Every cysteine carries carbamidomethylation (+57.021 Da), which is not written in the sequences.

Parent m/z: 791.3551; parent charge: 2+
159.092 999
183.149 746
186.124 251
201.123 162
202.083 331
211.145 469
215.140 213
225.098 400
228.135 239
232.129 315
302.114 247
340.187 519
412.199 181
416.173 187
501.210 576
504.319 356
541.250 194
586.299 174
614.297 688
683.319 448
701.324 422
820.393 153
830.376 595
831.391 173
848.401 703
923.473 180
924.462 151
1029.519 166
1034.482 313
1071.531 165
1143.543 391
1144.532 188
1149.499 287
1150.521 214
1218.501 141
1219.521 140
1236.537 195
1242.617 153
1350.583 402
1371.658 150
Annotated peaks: 159.09 = W immonium; 201.12 = internal-IS; 202.08 = internal-SN; 225.10 = b2; 232.13 = y2; 302.11 = internal-WD; 416.17 = y4-17; 501.21 = b4; 586.30 = a5; 614.30 = b5; 683.32 = b6-18; 701.32 = b6; 830.38 = b7-18; 848.40 = b7; 1034.48 = b8; 1149.50 = b9; 1218.50 = b10-18; 1236.54 = b10; 1350.58 = b11
Plausible peptides: {"HSFEISFWDSNVN": 0.99}
Modified residues: none
Formula: C72H96N18O23
Calculated mass: 1580.6896 Da
Mass error: +3.8 ppm
Cleavages seen: 9 of 12
Neutral mass: 1580.696 Da
Residues whose order the peaks leave open: H1-S2, F3-E4, V12-N13

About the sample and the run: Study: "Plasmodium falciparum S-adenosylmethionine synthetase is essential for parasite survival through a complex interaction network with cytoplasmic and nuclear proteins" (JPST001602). Sample details: organism: Plasmodium falciparum; strain: NF54; extract: streptavidin pull-down of biotinylated proteins; method: nanoLC-MS/MS Orbitrap Exploris 480 DDA positive mode. Cleaved with trypsin. Which fragmentation method? HCD.